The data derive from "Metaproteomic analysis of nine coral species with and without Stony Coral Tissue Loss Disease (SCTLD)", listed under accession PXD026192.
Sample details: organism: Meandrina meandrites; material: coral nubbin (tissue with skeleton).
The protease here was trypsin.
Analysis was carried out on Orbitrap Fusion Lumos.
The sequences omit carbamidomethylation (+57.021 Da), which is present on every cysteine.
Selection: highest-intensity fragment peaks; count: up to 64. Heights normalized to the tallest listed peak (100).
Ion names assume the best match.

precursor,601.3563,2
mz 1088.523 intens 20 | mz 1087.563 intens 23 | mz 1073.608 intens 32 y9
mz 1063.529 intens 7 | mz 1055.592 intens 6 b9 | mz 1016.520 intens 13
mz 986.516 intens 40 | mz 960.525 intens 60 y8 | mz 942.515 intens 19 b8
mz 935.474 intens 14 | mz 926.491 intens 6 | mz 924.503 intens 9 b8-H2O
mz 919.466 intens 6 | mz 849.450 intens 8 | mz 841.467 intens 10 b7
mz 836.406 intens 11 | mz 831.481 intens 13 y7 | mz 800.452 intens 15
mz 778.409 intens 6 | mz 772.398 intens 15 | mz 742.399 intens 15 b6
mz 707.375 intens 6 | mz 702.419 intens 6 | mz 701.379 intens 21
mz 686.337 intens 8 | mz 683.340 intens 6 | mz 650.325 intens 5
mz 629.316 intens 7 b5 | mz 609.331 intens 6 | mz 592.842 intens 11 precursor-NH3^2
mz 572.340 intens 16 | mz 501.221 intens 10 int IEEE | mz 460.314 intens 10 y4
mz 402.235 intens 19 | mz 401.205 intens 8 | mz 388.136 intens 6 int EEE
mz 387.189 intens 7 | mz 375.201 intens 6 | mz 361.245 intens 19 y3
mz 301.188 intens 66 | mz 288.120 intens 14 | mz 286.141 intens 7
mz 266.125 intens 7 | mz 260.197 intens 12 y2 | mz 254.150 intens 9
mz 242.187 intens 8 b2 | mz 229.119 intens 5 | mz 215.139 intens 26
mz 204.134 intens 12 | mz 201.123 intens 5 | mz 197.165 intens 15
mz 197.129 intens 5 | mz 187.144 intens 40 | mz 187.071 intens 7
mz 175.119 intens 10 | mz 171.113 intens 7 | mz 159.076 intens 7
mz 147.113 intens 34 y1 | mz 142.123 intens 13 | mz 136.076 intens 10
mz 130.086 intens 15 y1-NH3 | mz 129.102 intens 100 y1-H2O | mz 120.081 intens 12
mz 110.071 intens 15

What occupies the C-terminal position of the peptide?
K (lysine).

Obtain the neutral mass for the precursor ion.
With 1.00728 as the proton mass, (m/z − 1.00728) × 2 = 1200.698 Da.

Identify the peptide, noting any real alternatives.
KIEEEIVTLK (0.99)

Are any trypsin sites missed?
1 altogether: after K1.

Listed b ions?
b2, b5, b6, b7, b8 and b9.

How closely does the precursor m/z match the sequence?
Error +1.2 ppm vs. calculated m/z 601.3556.

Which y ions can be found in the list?
y1, y2, y3, y4, y7, y8 and y9.